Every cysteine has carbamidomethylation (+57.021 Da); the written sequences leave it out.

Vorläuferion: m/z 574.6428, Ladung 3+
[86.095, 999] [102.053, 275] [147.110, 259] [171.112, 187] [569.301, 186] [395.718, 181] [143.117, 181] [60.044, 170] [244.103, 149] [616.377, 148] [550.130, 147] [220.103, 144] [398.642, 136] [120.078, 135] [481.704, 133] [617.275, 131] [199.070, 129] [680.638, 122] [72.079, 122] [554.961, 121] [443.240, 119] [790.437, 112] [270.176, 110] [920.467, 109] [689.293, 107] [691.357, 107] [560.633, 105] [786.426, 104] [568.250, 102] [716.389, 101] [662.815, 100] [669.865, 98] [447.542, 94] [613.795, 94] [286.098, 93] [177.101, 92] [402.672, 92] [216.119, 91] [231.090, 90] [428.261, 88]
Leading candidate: IGVAIDFSESSK[Carbamyl]NALK - doubtful; or IGVAIDFSESSKNALK[Carbamyl] - doubtful
Localization is not certain.
Neutral mass: 1720.907 Da
Fragment matches for the first candidate:
ion	m/z
immonium S	60.044
immonium V	72.079
immonium L/I	86.095
immonium E	102.053
immonium F	120.078
a2	143.117
y1	147.110
b2	171.112
b3	270.176
y7++	395.718
y5	616.377
y12++	691.357
b7	716.389
y7	790.437

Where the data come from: The sample was prepared from Morus alba. Experimental condition: material: suspension culture cells; extract: total protein, phenol extraction, tryptic digest. Digest: trypsin. Acquisition details: instrument 6550 iFunnel Q-TOF LC/MS, fragmentation CID.